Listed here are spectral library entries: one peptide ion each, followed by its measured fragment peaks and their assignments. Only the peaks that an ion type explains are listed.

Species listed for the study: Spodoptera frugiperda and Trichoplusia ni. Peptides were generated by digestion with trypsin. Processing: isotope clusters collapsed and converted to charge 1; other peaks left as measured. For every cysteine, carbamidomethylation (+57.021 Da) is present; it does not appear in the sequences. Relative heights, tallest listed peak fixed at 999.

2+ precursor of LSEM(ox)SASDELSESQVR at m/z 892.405
489.2795 122 = y4; 705.3551 333 = y6
818.4391 122 = y7; 947.4879 168 = y8
1062.5233 138 = y9; 1149.5327 999 = y10
1220.5699 273 = y11; 1307.6090 433 = y12
How sure: confident, 99%